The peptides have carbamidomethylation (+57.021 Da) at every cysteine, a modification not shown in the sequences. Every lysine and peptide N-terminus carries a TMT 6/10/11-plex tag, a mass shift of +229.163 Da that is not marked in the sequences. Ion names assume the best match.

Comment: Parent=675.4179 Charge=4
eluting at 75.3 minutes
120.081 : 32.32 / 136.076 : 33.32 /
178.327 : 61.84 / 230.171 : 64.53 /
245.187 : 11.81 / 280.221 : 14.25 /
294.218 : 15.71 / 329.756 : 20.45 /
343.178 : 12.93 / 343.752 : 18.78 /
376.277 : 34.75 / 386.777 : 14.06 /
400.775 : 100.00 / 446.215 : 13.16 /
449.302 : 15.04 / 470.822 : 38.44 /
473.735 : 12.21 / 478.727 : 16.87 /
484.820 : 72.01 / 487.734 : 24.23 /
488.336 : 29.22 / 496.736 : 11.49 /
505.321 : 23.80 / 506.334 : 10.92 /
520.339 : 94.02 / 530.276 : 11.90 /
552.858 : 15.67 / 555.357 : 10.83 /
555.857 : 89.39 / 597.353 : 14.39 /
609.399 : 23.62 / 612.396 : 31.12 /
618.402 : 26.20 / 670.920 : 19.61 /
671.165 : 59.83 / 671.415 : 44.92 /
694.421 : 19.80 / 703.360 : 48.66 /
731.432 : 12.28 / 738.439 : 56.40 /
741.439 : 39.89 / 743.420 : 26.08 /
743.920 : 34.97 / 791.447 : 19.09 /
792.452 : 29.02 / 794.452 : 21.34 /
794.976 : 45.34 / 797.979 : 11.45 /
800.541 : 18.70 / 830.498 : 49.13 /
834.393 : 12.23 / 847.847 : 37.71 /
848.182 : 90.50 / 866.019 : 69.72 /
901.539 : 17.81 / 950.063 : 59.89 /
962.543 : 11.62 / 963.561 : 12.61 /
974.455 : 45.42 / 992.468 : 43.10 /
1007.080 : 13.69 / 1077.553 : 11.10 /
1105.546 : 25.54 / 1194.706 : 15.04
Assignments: [(400.775, "b3++"), (520.339, "b6++"), (555.857, "b7++"), (484.820, "b5++"), (866.019, "y11++"), (230.171, "whole tag"), (950.063, "y13++"), (671.165, "prec-NH3++++"), (738.439, "y8++"), (830.498, "y10++"), (794.976, "y9++"), (671.415, "prec-NH3++++ iso1"), (741.439, "b10++"), (376.277, "y1+"), (612.396, "b8++"), (488.336, "y4++"), (618.402, "y3+"), (505.321, "y2+"), (609.399, "y6++"), (694.421, "b13+++"), (670.920, "prec-H2O++++"), (343.752, "b2++"), (800.541, "b3+"), (901.539, "y12++"), (294.218, "b1++"), (552.858, "y5++"), (449.302, "b4++"), (1007.080, "y14++"), (797.979, "b11++")]
Peptide candidates: {"KVNPAAALEELEKIEK": 0.99}
Mods: only the fixed ones
Calculated mass: 2697.6452 Da
Error: -1.0 ppm
Bond coverage: 14 of 15
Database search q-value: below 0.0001
Taxon: Homo sapiens

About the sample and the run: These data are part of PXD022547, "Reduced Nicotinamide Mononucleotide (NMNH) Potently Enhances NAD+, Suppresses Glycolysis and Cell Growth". Species of origin: Homo sapiens. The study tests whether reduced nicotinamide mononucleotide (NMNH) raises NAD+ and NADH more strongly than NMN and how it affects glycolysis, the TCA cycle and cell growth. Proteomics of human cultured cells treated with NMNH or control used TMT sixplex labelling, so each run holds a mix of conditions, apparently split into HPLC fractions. The sample: material: cultured cells. Cleaved with trypsin. Fragmentation: HCD; instrument: Orbitrap Fusion Lumos.